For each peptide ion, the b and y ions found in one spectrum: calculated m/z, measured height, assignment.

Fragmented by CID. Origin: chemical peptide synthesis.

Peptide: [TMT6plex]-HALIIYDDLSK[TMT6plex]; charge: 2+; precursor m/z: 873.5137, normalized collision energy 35
367.229 / 15 [b1], 376.276 / 100 [y1], 403.727 / 3 [y5^2], 438.266 / 17 [b2]
463.308 / 9 [y2], 528.308 / 2 [b7^2], 541.800 / 3 [y7^2], 551.350 / 37 [b3]
576.392 / 35 [y3], 585.821 / 6 [b8^2], 664.434 / 43 [b4], 685.880 / 13 [b10^2]
691.419 / 33 [y4], 777.518 / 28 [b5], 806.446 / 18 [y5], 940.582 / 3 [b6]
969.509 / 39 [y6], 1055.609 / 20 [b7], 1082.593 / 39 [y7], 1170.636 / 22 [b8]
1195.677 / 29 [y8], 1283.720 / 3 [b9], 1308.761 / 15 [y9], 1370.752 / 12 [b10]
1379.798 / 15 [y10]

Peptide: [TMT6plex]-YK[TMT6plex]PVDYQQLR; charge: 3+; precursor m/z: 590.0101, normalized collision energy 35
175.119 / 2 [y1], 375.749 / 13 [b2^2], 393.234 / 4 [b1], 473.810 / 5 [b4^2]
531.323 / 100 [b5^2], 544.320 / 1 [y4], 612.855 / 9 [b6^2], 676.884 / 14 [b7^2]
688.398 / 9 [y9^2], 707.383 / 43 [y5], 740.914 / 13 [b8^2], 750.491 / 2 [b2]
797.456 / 7 [b9^2], 822.410 / 4 [y6], 1018.532 / 10 [y8]

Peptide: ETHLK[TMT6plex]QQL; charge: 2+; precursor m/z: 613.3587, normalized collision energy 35
231.098 / 2 [b2], 260.160 / 3 [y2], 368.156 / 12 [b3], 373.242 / 3 [y4^2]
388.219 / 5 [y3], 419.753 / 5 [b5^2], 429.784 / 2 [y5^2], 481.241 / 23 [b4]
483.782 / 24 [b6^2], 498.314 / 85 [y6^2], 547.811 / 100 [b7^2], 548.837 / 96 [y7^2]
745.477 / 38 [y4], 838.498 / 19 [b5], 858.561 / 13 [y5], 966.557 / 13 [b6]
995.620 / 1 [y6]

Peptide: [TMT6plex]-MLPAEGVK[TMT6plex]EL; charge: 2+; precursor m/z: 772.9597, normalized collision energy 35
361.211 / 41 [b1], 474.295 / 52 [b2], 487.790 / 1 [y7^2], 536.316 / 3 [y8^2]
571.348 / 2 [b3], 592.858 / 3 [y9^2], 618.402 / 14 [y3], 642.385 / 33 [b4]
707.412 / 82 [b9^2], 717.471 / 19 [y4], 774.492 / 2 [y5], 828.449 / 3 [b6]
903.535 / 6 [y6], 927.517 / 4 [b7], 974.572 / 5 [y7], 1071.625 / 100 [y8]
1184.709 / 20 [y9]

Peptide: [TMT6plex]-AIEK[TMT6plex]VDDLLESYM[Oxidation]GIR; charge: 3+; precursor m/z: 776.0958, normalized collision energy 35
301.207 / 4 [b1], 345.224 / 2 [y3], 414.291 / 2 [b2], 450.800 / 4 [b4^2]
500.334 / 6 [b5^2], 543.334 / 5 [b3], 549.287 / 1 [y9^2], 557.847 / 51 [b6^2]
606.800 / 1 [y10^2], 615.361 / 100 [b7^2], 655.323 / 2 [y5], 664.314 / 1 [y11^2]
671.903 / 10 [b8^2], 728.445 / 12 [b9^2], 742.355 / 10 [y6], 792.966 / 12 [b10^2]
836.482 / 8 [b11^2], 871.398 / 4 [y7], 892.477 / 6 [y13^2], 918.014 / 3 [b12^2]
956.998 / 4 [y14^2], 984.482 / 3 [y8], 991.531 / 4 [b13^2], 1013.540 / 6 [y15^2]
1020.042 / 6 [b14^2], 1076.584 / 11 [b15^2], 1097.566 / 20 [y9], 1212.593 / 16 [y10]
1327.620 / 2 [y11]

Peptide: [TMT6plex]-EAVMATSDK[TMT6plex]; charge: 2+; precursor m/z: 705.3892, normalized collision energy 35
359.213 / 33 [b1], 375.713 / 6 [y5^2], 376.276 / 100 [y1], 430.250 / 44 [b2]
491.303 / 17 [y2], 529.318 / 67 [b3], 578.335 / 22 [y3], 660.359 / 61 [b4]
679.382 / 39 [y4], 731.396 / 33 [b5], 750.419 / 44 [y5], 832.444 / 17 [b6]
881.460 / 72 [y6], 919.476 / 6 [b7], 980.528 / 28 [y7], 1034.503 / 83 [b8]
1051.566 / 28 [y8]

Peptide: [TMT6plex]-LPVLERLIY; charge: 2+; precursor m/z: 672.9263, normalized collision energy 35
343.254 / 33 [b1], 469.305 / 20 [b6^2], 525.847 / 10 [b7^2], 539.375 / 7 [b3]
564.350 / 9 [y4], 582.389 / 27 [b8^2], 652.460 / 7 [b4], 693.393 / 2 [y5]
781.502 / 8 [b5], 806.477 / 3 [y6], 905.545 / 2 [y7], 1002.598 / 100 [y8]

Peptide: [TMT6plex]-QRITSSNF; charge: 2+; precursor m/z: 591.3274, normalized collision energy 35
280.129 / 8 [y2], 358.229 / 10 [b1], 364.734 / 13 [b4^2], 408.250 / 13 [b5^2]
451.766 / 21 [b6^2], 508.788 / 100 [b7^2], 514.330 / 15 [b2], 555.241 / 5 [y5]
627.414 / 5 [b3], 668.325 / 3 [y6], 728.462 / 5 [b4], 815.494 / 5 [b5]
824.426 / 13 [y7], 902.526 / 10 [b6], 1016.569 / 10 [b7]

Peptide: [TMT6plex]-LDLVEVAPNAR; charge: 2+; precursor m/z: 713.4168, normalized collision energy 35
246.156 / 1 [y2], 264.648 / 1 [y5^2], 343.254 / 13 [b1], 360.199 / 2 [y3]
457.252 / 25 [y4], 458.281 / 77 [b2], 528.289 / 20 [y5], 571.365 / 33 [b3]
627.357 / 49 [y6], 670.434 / 33 [b4], 756.400 / 34 [y7], 799.476 / 56 [b5]
855.468 / 35 [y8], 898.545 / 47 [b6], 968.552 / 100 [y9], 969.582 / 73 [b7]
1066.635 / 2 [b8], 1083.579 / 46 [y10], 1180.677 / 3 [b9], 1251.715 / 7 [b10]

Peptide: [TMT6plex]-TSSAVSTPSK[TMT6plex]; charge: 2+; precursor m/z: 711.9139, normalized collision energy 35
331.218 / 12 [b1], 376.276 / 17 [y1], 418.250 / 10 [b2], 459.777 / 1 [y7^2]
463.308 / 7 [y2], 505.282 / 18 [b3], 560.361 / 100 [y3], 576.319 / 47 [b4]
661.408 / 28 [y4], 675.387 / 62 [b5], 748.440 / 73 [y5], 762.419 / 29 [b6]
847.509 / 35 [y6], 863.467 / 38 [b7], 918.546 / 15 [y7], 1005.578 / 13 [y8]
1047.552 / 8 [b9], 1092.610 / 27 [y9]

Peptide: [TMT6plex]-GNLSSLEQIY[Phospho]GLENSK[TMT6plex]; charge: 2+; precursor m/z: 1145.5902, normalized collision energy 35
376.276 / 31 [y1], 401.235 / 21 [b2], 463.308 / 18 [y2], 514.319 / 25 [b3]
577.351 / 51 [y3], 601.351 / 30 [b4], 616.810 / 3 [y8^2], 688.383 / 49 [b5]
706.393 / 20 [y4], 801.467 / 45 [b6], 819.477 / 7 [y5], 845.419 / 14 [y12^2]
876.499 / 70 [y6], 930.509 / 100 [b7], 945.477 / 2 [y14^2], 1002.498 / 2 [y15^2]
1058.568 / 74 [b8], 1119.528 / 92 [y7], 1171.652 / 62 [b9], 1232.613 / 35 [y8]
1360.671 / 1 [y9], 1414.682 / 40 [b10], 1471.703 / 41 [b11], 1489.714 / 12 [y10]
1584.787 / 20 [b12], 1602.798 / 13 [y11], 1689.830 / 20 [y12], 1713.830 / 17 [b13]
1776.862 / 17 [y13], 1827.873 / 18 [b14], 1889.946 / 6 [y14], 1914.905 / 10 [b15]